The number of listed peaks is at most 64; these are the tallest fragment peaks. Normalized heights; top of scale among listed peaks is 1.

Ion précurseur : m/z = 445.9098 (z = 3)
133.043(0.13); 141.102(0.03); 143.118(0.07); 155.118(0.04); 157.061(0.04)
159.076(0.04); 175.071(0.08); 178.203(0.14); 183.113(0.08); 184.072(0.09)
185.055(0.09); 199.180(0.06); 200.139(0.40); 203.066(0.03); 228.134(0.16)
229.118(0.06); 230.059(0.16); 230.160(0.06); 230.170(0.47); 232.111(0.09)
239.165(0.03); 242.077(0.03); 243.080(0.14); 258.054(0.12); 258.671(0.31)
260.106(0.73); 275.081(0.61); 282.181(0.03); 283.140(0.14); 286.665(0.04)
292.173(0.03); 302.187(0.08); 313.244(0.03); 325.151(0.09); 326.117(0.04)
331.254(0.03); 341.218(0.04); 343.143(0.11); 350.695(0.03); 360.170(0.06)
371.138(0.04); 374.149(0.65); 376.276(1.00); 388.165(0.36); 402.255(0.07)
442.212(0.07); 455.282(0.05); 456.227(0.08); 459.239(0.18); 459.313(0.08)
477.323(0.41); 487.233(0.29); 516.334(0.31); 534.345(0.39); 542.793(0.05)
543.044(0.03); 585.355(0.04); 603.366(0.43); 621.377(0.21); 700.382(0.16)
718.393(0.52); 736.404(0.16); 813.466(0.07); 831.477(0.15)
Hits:
1. VC[Carbamidomethyl]NLIDSGTK[TMT6plex] (99%)
PTMs: carbamidomethylation on C2 and a TMT 6/10/11-plex tag on K10 | Molecular formula: C53[13C]4H99N14[15N]O19S | Calculated mass: 1334.7067 Da | Precursor error: +0.7 ppm | Explained intensity: 79% | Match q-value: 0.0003 | Protein's organism: Mus musculus | Precursor neutral mass: 1334.708 Da | Order not fixed by the main ion series: V1-C2
Ions assigned: 133.043 Imm-C(cam) | 159.076 GT internal | 175.071 DS-CO internal | 185.055 DS-H2O internal | 200.139 NL-CO internal | 203.066 DS internal | 228.134 NL internal | 229.118 ID internal | 230.160 y2-H2O++ | 230.170 cleaved tag | 232.111 a2 | 239.165 y2++ | 258.671 y3-H2O++ | 260.106 b2 | 275.081 C[Carbamidomethyl]N internal | 302.187 y4-H2O++ | 341.218 NLI internal | 374.149 b3 | 376.276 y1 | 388.165 C[Carbamidomethyl]NL internal | 459.239 a4 | 459.313 y2-H2O | 477.323 y2 | 487.233 b4 | 516.334 y3-H2O | 534.345 y3 | 603.366 y4-H2O | 621.377 y4 | 718.393 y5-H2O | 736.404 y5 | 831.477 y6-H2O

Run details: The sample comes from Mus musculus. Recorded for this sample: run type: fraction series; material: liver; genotype: Hlcs floxed; time: 24 h fasted; tmt mix: eGFP-injected control and iCre-injected Hlcs liver knockout; fraction: 17. The digesting enzyme was trypsin. The fragmentation method was HCD, and the measurements were made on Orbitrap Fusion Lumos.